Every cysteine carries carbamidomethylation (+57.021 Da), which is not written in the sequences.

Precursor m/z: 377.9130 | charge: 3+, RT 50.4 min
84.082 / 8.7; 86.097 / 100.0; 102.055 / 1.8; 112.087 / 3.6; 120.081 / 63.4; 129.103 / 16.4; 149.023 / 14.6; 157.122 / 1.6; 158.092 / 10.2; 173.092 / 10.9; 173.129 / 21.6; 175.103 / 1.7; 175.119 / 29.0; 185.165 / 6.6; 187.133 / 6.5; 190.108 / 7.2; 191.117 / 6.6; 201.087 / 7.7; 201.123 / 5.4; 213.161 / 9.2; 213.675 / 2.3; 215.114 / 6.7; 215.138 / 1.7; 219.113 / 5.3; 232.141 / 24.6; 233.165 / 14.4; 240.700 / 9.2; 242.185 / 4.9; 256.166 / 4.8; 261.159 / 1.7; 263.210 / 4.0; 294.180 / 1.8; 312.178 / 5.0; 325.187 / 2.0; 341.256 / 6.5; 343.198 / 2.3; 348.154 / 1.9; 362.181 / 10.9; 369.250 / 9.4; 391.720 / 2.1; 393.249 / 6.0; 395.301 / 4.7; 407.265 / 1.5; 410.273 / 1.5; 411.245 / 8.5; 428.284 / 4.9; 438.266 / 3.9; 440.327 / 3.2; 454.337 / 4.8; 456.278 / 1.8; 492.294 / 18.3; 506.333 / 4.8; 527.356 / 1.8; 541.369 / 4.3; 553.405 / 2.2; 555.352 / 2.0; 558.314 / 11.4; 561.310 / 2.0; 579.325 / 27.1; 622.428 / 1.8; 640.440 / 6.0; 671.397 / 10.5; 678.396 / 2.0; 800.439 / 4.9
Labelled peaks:
175.119	y1 +R
232.141	y2 +G
190.108	y3++ +F
492.294	y4 +I
579.325	y5 +S
678.396	y6 +V
242.185	b2 +LK
341.256	b3 +V
454.337	b4 +L
553.405	b5 +V
640.440	b6 +S
158.092	y1-NH3
215.114	y2-NH3
362.181	y3-NH3
561.310	y5-H2O
622.428	b6-H2O
173.129	internal-SI-CO
185.165	internal-VL-CO
201.123	internal-SI
213.161	internal-VL
233.165	internal-IF-CO
261.159	internal-IF
440.327	internal-KVLV
84.082	imm. K-NH3
86.097	imm. L/I
112.087	imm. R-NH3
120.081	imm. F
First choice: LKVLVSIFGR [very strong]
Theoretical neutral mass: 1130.7176 Da
Precursor error: -0.3 ppm
Bonds covered: 8 of 9
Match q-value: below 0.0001
Source protein: Transcription termination/antitermination protein NusG (nusG, Q0RRT7)
Protein positions: 268-277
Observed mass: 1130.717 Da
Order not shown by the fragments: L1-K2

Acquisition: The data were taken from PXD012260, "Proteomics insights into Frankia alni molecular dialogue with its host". Material from Frankia alni ACN14a was analysed. The sample: strain: ACN14a. The sample was digested using trypsin. The data come from Q Exactive.